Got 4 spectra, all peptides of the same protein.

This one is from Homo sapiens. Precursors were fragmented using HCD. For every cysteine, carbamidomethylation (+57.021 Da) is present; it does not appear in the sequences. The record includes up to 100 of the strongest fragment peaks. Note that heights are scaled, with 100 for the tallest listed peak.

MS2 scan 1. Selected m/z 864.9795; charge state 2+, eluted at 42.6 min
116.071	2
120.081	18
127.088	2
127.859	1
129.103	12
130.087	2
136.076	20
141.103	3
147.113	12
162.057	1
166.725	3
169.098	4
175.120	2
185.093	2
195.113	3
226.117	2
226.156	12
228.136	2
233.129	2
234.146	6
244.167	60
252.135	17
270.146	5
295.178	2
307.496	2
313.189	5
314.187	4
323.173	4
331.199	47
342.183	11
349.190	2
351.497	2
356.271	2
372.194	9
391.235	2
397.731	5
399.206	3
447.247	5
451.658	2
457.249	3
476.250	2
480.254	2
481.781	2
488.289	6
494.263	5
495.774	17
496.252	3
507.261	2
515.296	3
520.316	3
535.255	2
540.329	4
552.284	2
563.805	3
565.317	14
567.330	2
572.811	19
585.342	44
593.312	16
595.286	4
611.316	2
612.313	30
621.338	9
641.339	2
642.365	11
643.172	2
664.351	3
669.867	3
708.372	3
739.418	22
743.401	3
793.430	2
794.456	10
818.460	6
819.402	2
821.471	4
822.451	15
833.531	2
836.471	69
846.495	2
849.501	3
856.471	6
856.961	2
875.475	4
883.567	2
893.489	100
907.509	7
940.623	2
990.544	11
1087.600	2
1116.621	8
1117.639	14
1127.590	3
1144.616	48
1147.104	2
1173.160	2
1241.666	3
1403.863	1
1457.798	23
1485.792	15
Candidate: PATARDPIAPPGPPFPK, 99%
Peak annotations:
y1+ 147.11
y2+ 244.17
y3+ 391.24
y4+ 488.29
y5+ 585.34
y6+ 642.37
y7+ 739.42
y8+ 836.47
y9+ 907.51
y11+ 1117.64
b2+ 169.10
b3+ 270.15
b6+ 612.31
b8+ 822.45
b9+ 893.49
b9++ 447.25
b10+ 990.54
b10++ 495.77
b11+ 1087.60
b12+ 1144.62
b12++ 572.81
b13+ 1241.67
b13++ 621.34
b14++ 669.87
b15+ 1485.79
b15++ 743.40
y1-H2O+ 129.10
y1-NH3+ 130.09
y2-H2O+ 226.16
b3-H2O+ 252.14
b4-H2O+ 323.17
b5-NH3+ 480.25
b6-NH3+ 595.29
b9-H2O+ 875.48
b12-NH3+ 1127.59
b12-H2O++ 563.81
a2+ 141.10
a8+ 794.46
a12+ 1116.62
a15+ 1457.80
p-NH3++ 856.47
int(PP) 195.11
int(PPF) 342.18
int(PPGP) 349.19
int(GPPF) 399.21
int(PPGPPF) 593.31
immonium F 120.08

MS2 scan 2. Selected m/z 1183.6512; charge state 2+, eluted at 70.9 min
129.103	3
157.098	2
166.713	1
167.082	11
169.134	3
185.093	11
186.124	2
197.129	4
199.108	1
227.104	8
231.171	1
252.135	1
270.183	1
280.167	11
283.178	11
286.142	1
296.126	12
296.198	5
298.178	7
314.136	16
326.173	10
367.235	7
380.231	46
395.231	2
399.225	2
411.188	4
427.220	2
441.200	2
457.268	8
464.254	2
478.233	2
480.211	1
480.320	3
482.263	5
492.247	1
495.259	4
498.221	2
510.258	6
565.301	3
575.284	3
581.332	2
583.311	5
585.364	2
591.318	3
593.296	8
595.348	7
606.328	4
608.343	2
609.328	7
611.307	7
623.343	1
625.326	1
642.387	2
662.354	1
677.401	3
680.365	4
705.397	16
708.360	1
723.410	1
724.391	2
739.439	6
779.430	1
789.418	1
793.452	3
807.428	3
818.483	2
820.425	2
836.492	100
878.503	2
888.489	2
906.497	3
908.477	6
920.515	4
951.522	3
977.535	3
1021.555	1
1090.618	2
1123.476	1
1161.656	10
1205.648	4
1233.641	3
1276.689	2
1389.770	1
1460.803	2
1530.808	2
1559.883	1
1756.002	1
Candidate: PSLPSEPVVALDPIDPPGKPEVI, 99%
Peak annotations:
y2+ 231.17
y4+ 457.27
y5+ 585.36
y6+ 642.39
y7+ 739.44
y8+ 836.49
y9+ 951.52
y11+ 1161.66
y11++ 581.33
y12+ 1276.69
y13+ 1389.77
y14+ 1460.80
y15+ 1559.88
y17+ 1756.00
y17++ 878.50
b2+ 185.09
b3+ 298.18
b4+ 395.23
b5+ 482.26
b6+ 611.31
b7+ 708.36
b8+ 807.43
b9+ 906.50
b10+ 977.54
b11+ 1090.62
b12+ 1205.65
b15+ 1530.81
y8-H2O+ 818.48
b2-H2O+ 167.08
b3-H2O+ 280.17
b5-H2O+ 464.25
b6-H2O+ 593.30
b8-H2O+ 789.42
b9-H2O+ 888.49
a2+ 157.10
a3+ 270.18
a4+ 367.24
a6+ 583.31
a7+ 680.37
a8+ 779.43
int(PV-CO) 169.13
int(GK) 186.12
int(PV) 197.13
int(EP-CO) 199.11
int(EP) 227.10
int(PPG) 252.14
int(PGK) 283.18
int(PSE-H2O) 296.13
int(PVV) 296.20
int(PSE) 314.14
int(EPV) 326.17
int(PPGK) 380.23
int(VALD) 399.23
int(PSEP) 411.19
int(LPSE) 427.22
int(DPID) 441.20
int(PVVAL) 480.32
int(PSEPV) 510.26
int(PVVALD) 595.35
int(PPGKPE) 606.33
int(PGKPEV) 608.34
int(PSEPVV) 609.33

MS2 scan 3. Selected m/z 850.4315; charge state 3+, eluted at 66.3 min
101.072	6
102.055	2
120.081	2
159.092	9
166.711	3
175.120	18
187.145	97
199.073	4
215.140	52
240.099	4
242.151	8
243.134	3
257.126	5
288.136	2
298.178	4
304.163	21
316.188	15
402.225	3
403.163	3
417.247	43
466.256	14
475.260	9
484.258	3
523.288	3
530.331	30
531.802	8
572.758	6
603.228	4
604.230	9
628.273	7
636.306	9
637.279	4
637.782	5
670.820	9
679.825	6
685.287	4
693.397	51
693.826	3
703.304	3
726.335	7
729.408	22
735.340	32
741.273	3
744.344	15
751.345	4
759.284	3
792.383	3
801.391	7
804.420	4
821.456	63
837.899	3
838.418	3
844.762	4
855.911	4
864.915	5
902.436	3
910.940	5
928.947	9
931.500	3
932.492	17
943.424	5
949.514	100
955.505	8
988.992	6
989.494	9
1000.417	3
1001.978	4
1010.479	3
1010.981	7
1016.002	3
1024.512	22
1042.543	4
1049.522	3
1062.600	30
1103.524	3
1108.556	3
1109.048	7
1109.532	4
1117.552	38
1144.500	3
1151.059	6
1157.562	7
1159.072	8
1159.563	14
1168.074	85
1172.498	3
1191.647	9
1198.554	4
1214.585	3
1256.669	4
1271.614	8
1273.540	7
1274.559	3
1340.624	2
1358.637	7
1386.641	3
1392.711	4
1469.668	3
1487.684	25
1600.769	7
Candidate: TLTWARPESDGGSEIQQYILER, 99%
Peak annotations:
y1+ 175.12
y2+ 304.16
y3+ 417.25
y4+ 530.33
y5+ 693.40
y6+ 821.46
y7+ 949.51
y7++ 475.26
y8+ 1062.60
y8++ 531.80
y9+ 1191.65
y12+ 1392.71
y16++ 910.94
y17++ 988.99
y18++ 1024.51
y19++ 1117.55
y20++ 1168.07
b2+ 215.14
b3+ 316.19
b6+ 729.41
b8+ 955.51
b9+ 1042.54
b10+ 1157.56
b11+ 1214.59
b12+ 1271.61
b12++ 636.31
b13+ 1358.64
b13++ 679.83
b14+ 1487.68
b14++ 744.34
b15+ 1600.77
b16++ 864.92
b17++ 928.95
b18++ 1010.48
y6-H2O++ 402.23
y7-H2O+ 931.50
y7-NH3+ 932.49
y7-H2O++ 466.26
y8-NH3++ 523.29
y16-NH3++ 902.44
y18-NH3++ 1016.00
y19-H2O++ 1108.56
y19-NH3++ 1109.05
y20-H2O++ 1159.07
y20-NH3++ 1159.56
b3-H2O+ 298.18
b4-H2O+ 484.26
b13-H2O+ 1340.62
b13-H2O++ 670.82
b14-H2O+ 1469.67
b14-H2O++ 735.34
b16-H2O++ 855.91
a2+ 187.15
p-NH3+++ 844.76
int(IQ) 242.15
int(EI) 243.13
int(QQ) 257.13
int(TW) 288.14
immonium Q 101.07
immonium E 102.06
immonium W 159.09
y17++ iso1 989.49

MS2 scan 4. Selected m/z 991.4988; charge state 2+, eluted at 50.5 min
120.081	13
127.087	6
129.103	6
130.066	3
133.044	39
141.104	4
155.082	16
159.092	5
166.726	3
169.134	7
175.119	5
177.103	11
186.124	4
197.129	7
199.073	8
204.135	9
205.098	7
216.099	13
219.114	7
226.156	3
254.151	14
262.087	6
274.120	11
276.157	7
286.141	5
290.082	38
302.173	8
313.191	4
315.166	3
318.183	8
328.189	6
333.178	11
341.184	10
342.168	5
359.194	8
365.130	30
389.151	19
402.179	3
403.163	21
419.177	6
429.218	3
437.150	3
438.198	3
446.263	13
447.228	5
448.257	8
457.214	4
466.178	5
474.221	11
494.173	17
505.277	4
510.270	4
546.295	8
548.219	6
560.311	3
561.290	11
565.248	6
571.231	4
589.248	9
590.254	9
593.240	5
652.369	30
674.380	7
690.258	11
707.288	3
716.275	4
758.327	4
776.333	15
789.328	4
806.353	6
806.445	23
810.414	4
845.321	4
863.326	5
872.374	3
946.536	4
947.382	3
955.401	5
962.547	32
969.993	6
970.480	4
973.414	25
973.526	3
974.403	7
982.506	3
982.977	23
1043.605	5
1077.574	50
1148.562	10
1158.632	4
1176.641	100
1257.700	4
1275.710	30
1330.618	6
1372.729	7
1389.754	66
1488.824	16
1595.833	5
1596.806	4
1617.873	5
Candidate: GFCQ[+0.9840]VNVVDRPGPPVGPVS, 99%
Peak annotations:
y3+ 302.17
y4+ 359.19
y7+ 652.37
y9+ 806.45
y10+ 962.55
y11+ 1077.57
y12+ 1176.64
y13+ 1275.71
y14+ 1389.75
y15+ 1488.82
y16+ 1617.87
b2+ 205.10
b3+ 365.13
b4+ 494.17
b5+ 593.24
b6+ 707.29
b7+ 806.35
b12+ 1330.62
y4-H2O+ 341.18
y12-H2O+ 1158.63
y13-H2O+ 1257.70
y14-NH3+ 1372.73
b6-NH3+ 690.26
b7-NH3+ 789.33
a2+ 177.10
a4+ 466.18
a5+ 565.25
p-NH3++ 982.98
int(PG-CO) 127.09
int(PG) 155.08
int(PV-CO) 169.13
int(PV) 197.13
int(PVG) 254.15
int(CQ[+0.9840]-CO) 262.09
int(CQ[+0.9840]) 290.08
int(VNV) 313.19
int(CQ[+0.9840]V) 389.15
int(FCQ[+0.9840]) 437.15
int(PGPPV) 448.26
int(PGPPVG) 505.28
immonium F 120.08
immonium C(cam) 133.04

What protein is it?
Titin (TTN, Q8WZ42).